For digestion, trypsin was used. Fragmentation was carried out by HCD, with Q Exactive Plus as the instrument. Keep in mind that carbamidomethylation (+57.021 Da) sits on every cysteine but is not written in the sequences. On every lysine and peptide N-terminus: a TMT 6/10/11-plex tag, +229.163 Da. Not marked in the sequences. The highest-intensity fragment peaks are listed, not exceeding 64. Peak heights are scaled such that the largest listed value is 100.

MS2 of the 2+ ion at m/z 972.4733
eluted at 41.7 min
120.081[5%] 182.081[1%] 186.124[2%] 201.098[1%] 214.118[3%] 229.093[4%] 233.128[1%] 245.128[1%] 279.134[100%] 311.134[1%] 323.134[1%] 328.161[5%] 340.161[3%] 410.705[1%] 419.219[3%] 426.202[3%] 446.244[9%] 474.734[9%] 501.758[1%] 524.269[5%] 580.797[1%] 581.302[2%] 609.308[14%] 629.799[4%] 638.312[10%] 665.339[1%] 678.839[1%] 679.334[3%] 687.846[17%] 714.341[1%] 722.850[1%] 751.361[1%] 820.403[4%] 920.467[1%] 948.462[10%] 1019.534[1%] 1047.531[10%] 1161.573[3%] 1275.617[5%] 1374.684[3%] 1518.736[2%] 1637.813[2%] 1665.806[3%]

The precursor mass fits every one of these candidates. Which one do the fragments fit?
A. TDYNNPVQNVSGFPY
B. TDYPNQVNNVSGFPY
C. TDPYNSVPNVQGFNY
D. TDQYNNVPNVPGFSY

Choose B, TDYPNQVNNVSGFPY. Ion matches (b and y): 10 for A, 13 for B, 3 for C and 5 for D.

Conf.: almost certain
Peak identities: 182.08 -> y1, 279.13 -> y2, 426.20 -> y3, 446.24 -> b2, 609.31 -> b3, 820.40 -> b5, 948.46 -> b6, 1047.53 -> b7, 1161.57 -> b8, 1275.62 -> b9, 1374.68 -> b10, 1518.74 -> b12, 1665.81 -> b13, 920.47 -> a6, 1019.53 -> a7, 1637.81 -> a13, 186.12 -> int(VN-CO), 201.10 -> int(NN-CO), 214.12 -> int(VN), 229.09 -> int(NN), 245.13 -> int(FP), 328.16 -> int(VNN), 340.16 -> int(PNQ), 120.08 -> imm F